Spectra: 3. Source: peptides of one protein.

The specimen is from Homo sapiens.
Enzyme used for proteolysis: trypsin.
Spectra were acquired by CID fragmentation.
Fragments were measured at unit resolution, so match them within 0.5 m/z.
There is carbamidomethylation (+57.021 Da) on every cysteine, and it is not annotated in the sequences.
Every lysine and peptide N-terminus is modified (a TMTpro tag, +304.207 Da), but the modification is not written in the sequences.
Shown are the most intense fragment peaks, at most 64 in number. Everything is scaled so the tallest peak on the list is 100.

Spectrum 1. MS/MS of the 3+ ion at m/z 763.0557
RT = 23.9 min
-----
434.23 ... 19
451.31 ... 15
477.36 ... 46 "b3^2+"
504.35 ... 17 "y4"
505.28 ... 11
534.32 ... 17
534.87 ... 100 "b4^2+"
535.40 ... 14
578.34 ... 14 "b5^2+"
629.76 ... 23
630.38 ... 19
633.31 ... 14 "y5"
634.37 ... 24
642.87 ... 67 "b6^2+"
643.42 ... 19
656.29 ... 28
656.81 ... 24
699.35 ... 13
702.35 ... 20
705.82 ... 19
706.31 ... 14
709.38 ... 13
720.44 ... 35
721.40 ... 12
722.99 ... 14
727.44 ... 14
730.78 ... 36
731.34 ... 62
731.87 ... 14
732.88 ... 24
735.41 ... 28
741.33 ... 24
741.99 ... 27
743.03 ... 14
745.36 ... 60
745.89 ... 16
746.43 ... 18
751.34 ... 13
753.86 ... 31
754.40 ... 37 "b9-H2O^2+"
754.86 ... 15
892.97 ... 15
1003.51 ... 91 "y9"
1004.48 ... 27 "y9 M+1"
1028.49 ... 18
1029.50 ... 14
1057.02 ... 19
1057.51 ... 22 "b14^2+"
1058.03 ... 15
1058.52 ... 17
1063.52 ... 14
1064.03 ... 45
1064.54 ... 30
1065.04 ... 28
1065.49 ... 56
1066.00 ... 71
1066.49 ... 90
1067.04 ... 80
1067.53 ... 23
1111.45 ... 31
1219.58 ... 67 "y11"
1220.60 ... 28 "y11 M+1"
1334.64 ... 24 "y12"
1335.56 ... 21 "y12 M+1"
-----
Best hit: TKDDSEPSGEETVER (high)

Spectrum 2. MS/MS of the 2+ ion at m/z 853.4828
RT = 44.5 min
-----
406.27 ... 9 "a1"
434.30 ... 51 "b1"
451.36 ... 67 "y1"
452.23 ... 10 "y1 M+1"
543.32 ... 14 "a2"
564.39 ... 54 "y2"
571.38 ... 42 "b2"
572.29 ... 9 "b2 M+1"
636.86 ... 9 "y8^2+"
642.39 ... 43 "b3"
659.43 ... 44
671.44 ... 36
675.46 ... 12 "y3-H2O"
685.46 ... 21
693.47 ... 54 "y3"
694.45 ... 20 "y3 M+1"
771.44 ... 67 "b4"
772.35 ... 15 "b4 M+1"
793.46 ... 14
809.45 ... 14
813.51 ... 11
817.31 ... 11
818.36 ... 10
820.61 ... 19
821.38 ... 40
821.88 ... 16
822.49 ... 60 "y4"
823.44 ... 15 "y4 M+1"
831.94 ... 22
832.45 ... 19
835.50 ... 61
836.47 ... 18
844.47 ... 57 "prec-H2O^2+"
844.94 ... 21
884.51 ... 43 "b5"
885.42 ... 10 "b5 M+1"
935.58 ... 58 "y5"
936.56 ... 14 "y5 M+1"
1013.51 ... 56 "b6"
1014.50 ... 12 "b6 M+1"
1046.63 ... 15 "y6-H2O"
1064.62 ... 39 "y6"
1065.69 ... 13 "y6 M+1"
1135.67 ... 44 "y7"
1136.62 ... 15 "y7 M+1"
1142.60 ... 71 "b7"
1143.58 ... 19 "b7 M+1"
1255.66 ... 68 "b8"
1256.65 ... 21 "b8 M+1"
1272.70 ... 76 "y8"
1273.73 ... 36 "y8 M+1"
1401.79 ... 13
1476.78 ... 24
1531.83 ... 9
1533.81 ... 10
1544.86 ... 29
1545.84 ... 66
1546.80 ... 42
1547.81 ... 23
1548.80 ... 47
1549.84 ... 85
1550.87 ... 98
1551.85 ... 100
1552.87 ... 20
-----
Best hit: EHAELEELK (high)

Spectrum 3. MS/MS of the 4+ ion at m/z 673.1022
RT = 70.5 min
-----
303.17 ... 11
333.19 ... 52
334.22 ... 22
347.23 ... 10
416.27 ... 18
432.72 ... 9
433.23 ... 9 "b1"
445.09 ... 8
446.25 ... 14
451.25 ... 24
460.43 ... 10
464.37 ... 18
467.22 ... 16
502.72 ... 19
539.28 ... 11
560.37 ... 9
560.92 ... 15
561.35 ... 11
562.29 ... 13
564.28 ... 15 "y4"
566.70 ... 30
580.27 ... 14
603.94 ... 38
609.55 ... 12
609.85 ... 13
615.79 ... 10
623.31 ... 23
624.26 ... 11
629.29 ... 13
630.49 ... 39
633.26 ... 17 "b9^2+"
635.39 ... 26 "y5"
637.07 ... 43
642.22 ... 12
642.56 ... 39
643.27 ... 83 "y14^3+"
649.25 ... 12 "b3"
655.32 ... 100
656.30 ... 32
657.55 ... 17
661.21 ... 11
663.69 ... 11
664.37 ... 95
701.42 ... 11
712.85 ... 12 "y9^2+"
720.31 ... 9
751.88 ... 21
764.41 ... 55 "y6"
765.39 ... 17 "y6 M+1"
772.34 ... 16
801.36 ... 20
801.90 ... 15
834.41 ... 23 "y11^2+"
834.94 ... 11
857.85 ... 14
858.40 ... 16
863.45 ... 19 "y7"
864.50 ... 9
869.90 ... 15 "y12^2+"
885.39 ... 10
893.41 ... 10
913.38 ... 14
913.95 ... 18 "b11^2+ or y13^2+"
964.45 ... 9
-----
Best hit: QSENTSANEKEVEAEFLR (high)

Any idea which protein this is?
Inositol 1,4,5-triphosphate receptor associated 2 (IRAG2, Q12912).

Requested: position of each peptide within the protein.
QSENTSANEKEVEAEFLR (199-216), EHAELEELK (328-336), TKDDSEPSGEETVER (440-454).

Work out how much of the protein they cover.
They cover 8% of the protein, 42 of its 555 residues.